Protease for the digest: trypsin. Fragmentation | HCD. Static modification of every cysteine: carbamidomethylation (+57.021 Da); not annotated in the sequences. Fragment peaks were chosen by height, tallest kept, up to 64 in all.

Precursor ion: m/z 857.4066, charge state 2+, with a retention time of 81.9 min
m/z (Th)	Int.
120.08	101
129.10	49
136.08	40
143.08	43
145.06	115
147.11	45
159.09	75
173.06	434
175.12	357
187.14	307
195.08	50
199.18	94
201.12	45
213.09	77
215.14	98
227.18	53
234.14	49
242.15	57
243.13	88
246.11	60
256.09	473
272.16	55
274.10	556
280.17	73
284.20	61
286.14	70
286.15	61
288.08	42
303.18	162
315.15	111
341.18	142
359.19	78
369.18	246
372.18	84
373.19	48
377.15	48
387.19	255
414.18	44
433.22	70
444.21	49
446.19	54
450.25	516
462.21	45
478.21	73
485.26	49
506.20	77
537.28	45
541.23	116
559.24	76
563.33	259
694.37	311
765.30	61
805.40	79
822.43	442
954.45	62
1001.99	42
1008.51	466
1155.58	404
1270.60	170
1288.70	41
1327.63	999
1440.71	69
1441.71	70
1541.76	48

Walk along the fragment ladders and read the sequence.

The precursor is at m/z 857.4066, its charge is 2+, and its neutral mass is 1712.799 Da.

From the C-terminus, the y series, with water plus one proton (19.018) as its origin:
y1 175.12: +156.10 = R
y2 303.18: +128.06 = Q
y3 450.25: +147.07 = F
y4 563.33: +113.08 = L/I
y5 694.37: +131.04 = M
y6 822.43: +128.06 = Q
y7 1008.51: +186.08 = W
y8 1155.58: +147.07 = F
y9 1270.60: +115.02 = D
y10 1327.63: +57.03 = G
y11 1440.71: +113.08 = L/I
y12 1541.76: +101.05 = T
Interval from the last y ion to the full peptide (MH+): 172.05 = maybe D + G; order not shown

The b ladder begins at 1.007 (a proton) and is read from the N-terminus:
b ion 173.06: +172.05 = maybe D + G; order not shown
b ion 274.10: +101.04 = T
b ion 387.19: +113.09 = L/I
b ion 444.21: +57.02 = G
b ion 559.24: +115.03 = D

What the steps support is [172.05]TLGDFWQMLFQR; they leave the rest open. Leu and Ile weigh the same, so both are written L.

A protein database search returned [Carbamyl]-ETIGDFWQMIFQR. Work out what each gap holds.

172.05 = [Carbamyl]-E (calculated 172.048)
Whole peptide: calculated 1712.798 Da, measured 1712.799.

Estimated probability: 99%
What each peak is: 120.08 Imm-F, 145.06 a1, 159.09 Imm-W, 173.06 b1, 175.12 y1, 187.14 internal TI-CO, 215.14 internal TI, 246.11 a2, 256.09 b2-H2O, 272.16 internal TIG, 274.10 b2, 286.14 internal IGD, 286.15 y2-NH3, 303.18 y2, 315.15 internal WQ, 359.19 a3, 369.18 b3-H2O, 373.19 internal QMI, 387.19 b3, 433.22 y3-NH3, 444.21 b4, 446.19 internal WQM, 450.25 y3, 462.21 internal FWQ, 506.20 internal GDFW, 541.23 b5-H2O, 559.24 b5, 563.33 y4, 694.37 y5, 805.40 y6-NH3, 822.43 y6, 1008.51 y7, 1155.58 y8, 1270.60 y9, 1327.63 y10, 1440.71 y11, 1441.71 y11 M+1, 1541.76 y12